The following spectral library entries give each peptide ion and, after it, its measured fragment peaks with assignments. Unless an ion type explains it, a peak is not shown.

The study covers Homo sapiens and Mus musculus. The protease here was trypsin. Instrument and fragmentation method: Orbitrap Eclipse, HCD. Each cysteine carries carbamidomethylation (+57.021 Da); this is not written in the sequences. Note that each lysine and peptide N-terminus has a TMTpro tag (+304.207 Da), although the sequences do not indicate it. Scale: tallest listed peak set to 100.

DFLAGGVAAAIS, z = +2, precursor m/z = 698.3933
<peaks>
120.081:2 [immonium F]
143.081:2 [int AA]
157.133:3 [int LA-CO]
185.128:1 [int LA]
186.087:3 [int AGG]
214.118:3 [int GGV]
219.134:2 [y2]
228.134:1 [int GVA]
305.214:2 [whole tag]
420.241:5 [b1]
539.315:1 [a2]
567.310:11 [b2]
652.399:2 [a3]
662.383:1 [b3-H2O]
680.394:23 [b3]
751.430:15 [b4]
808.452:8 [b5]
837.479:2 [a6]
865.473:100 [b6]
936.547:3 [a7]
964.542:10 [b7]
1035.579:5 [b8]
1106.616:3 [b9]
1177.654:1 [b10]
</peaks>
Reliability: 0.99

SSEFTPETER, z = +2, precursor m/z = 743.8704
<peaks>
120.081:12 [immonium F]
158.092:15 [y1-NH3]
175.119:100 [y1]
287.135:9 [y2-NH3]
304.162:14 [y2]
305.215:14 [whole tag]
310.140:14 [int TPE-H2O]
328.151:19 [int TPE]
388.183:19 [y3-NH3]
392.247:20 [b1]
405.209:60 [y3]
457.193:15 [int PETE]
479.279:13 [b2]
580.326:11 [a3]
608.322:47 [b3]
614.278:49 [y5-NH3]
631.305:58 [y5]
727.395:14 [a4]
732.353:16 [y6]
755.390:46 [b4]
828.442:12 [a5]
838.426:16 [b5-H2O]
856.437:47 [b5]
879.420:51 [y7]
1008.461:10 [y8]
1082.532:10 [b7]
1095.495:24 [y9]
</peaks>
Reliability: 0.99

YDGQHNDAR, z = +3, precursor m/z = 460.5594
<peaks>
136.076:20 [immonium Y]
157.108:4 [y1-H2O]
158.092:21 [y1-NH3]
175.119:55 [y1]
229.130:7 [y2-NH3]
246.156:100 [y2]
252.109:8 [int HN]
305.215:36 [whole tag]
306.646:7 [y5²⁺]
361.184:9 [y3]
362.162:4 [y6-NH3²⁺]
367.137:6 [int HND]
440.283:10 [a1]
468.278:19 [b1]
475.226:26 [y4]
583.305:23 [b2]
612.285:17 [y5]
640.326:11 [b3]
740.391:9 [a4]
768.385:11 [b4]
797.365:11 [y7]
912.392:9 [y8]
</peaks>
Reliability: 0.99

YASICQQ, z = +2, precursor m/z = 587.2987
<peaks>
136.076:3 [immonium Y]
147.076:17 [y1]
257.124:27 [y2-H2O]
258.108:17 [y2-NH3]
275.135:3 [y2]
289.097:13 [int CQ]
305.215:10 [whole tag]
417.155:1 [y3-H2O]
418.139:6 [y3-NH3]
435.166:2 [y3]
440.283:14 [a1]
468.278:35 [b1]
511.320:5 [a2]
539.315:43 [b2]
598.352:15 [a3]
608.336:41 [b3-H2O]
626.347:100 [b3]
711.436:16 [a4]
721.420:12 [b4-H2O]
739.431:20 [b4]
871.466:6 [a5]
899.461:6 [b5]
</peaks>
Reliability: 0.99